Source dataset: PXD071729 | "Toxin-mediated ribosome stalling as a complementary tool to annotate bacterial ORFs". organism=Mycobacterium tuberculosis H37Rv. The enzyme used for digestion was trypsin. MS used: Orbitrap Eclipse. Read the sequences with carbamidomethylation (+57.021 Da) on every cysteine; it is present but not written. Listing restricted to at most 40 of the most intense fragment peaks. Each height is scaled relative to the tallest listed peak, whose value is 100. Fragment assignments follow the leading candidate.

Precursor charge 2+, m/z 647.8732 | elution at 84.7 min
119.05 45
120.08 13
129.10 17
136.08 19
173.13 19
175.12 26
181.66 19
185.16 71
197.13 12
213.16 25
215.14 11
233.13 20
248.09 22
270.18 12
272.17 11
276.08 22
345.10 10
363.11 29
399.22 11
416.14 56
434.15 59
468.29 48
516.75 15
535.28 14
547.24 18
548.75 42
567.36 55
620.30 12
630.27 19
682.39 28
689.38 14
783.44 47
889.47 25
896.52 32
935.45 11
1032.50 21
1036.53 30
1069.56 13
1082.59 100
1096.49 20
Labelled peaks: 175.12 y1, 272.17 y2, 468.29 y4, 567.36 y5, 682.39 y6, 783.44 y7, 896.52 y8, 1082.59 y10, 213.16 b2, 270.18 b3, 399.22 b4, 185.16 a2, 197.13 VP internal, 215.14 LT internal
Call: LVGELTDVPVPR
Confidence in the match: 99%
Mods: none
Molecular formula: C58H99N15O18
Calculated mass: 1293.7293 Da
Intensity explained: 45%
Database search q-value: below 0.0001
Observed mass: 1293.732 Da
Order not fixed by the main ion series: L1-V2, P9-V10